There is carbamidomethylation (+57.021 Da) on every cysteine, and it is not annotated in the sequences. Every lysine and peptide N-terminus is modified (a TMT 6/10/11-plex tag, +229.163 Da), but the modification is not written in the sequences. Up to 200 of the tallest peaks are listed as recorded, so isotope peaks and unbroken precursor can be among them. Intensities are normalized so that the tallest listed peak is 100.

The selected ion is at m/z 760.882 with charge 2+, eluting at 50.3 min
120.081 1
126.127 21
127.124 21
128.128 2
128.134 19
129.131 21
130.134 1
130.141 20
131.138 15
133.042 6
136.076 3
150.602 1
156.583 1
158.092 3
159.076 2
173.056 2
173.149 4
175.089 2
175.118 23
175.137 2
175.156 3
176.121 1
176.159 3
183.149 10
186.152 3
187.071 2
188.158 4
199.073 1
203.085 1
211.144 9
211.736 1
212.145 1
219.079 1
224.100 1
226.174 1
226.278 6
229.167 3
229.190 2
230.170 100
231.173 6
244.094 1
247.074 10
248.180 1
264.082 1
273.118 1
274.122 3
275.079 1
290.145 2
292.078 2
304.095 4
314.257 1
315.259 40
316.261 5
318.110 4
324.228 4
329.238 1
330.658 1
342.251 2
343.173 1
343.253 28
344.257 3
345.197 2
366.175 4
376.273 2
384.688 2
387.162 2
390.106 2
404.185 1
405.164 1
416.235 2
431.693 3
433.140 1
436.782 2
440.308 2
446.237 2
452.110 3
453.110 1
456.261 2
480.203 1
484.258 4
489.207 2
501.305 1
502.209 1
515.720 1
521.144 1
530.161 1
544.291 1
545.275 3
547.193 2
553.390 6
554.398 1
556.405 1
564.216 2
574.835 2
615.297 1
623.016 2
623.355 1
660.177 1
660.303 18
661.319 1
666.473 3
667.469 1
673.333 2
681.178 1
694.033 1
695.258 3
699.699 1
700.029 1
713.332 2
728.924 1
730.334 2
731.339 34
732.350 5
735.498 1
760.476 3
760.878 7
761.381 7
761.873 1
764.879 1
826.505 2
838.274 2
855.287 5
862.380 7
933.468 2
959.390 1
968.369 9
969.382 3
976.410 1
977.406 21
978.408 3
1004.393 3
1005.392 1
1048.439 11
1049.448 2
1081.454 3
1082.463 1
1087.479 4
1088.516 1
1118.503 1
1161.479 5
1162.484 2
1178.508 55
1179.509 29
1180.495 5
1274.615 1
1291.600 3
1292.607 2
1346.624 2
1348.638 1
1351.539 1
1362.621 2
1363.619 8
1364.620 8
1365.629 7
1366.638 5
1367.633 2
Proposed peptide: IPIICMCNDR (confident, 99%)
Modifications: only the fixed ones
Chemical formula: C60[13C]4H110N17[15N]O18S3
Monoisotopic mass: 1519.7512 Da
Explained intensity: 60%
Protein: Replication factor C subunit 1 (RFC1, P35251)
Neutral mass: 1519.749 Da
Residues the ladder does not order: none
Ion assignments: 175.118 = y1; 290.145 = y2; 404.185 = y3; 564.216 = y4; 695.258 = y5; 855.287 = y6; 968.369 = y7; 1081.454 = y8; 1178.508 = y9; 343.253 = b1; 440.308 = b2; 553.390 = b3; 666.473 = b4; 826.505 = b5; 158.092 = y1-17; 273.118 = y2-17; 387.162 = y3-17; 547.193 = y4-17; 1161.479 = y9-17; 315.259 = a1; 760.878 = precursor^2; 324.228 = int. PII; 390.106 = int. CND; 405.164 = int. ICM; 452.110 = int. CMC; 484.258 = int. PIIC; 521.144 = int. MCND; 615.297 = int. PIICM; 133.042 = imm. C(cam); 230.170 = cleaved tag; 126.127 = reporter ion; 127.124 = reporter ion; 128.128 = reporter ion; 128.134 = reporter ion; 129.131 = reporter ion; 130.134 = reporter ion; 130.141 = reporter ion; 131.138 = reporter ion; 176.121 = y1 isotope; 231.173 = cleaved tag isotope; 316.261 = a1 isotope; 344.257 = b1 isotope; 453.110 = int. CMC isotope; 554.398 = b3 isotope; 761.381 = precursor^2 isotope; 1082.463 = y8 isotope; 1162.484 = y9-17 isotope; 1179.509 = y9 isotope

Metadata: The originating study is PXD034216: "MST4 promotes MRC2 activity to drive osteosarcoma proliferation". Species sampled: Homo sapiens. Recorded for this sample: strain: SaOS-2; material: osteosarcoma cells; tmt mix: MST4 overexpression and empty vector control, three replicates each. Cleaved with trypsin. Fragmentation: HCD; instrument: Orbitrap Fusion.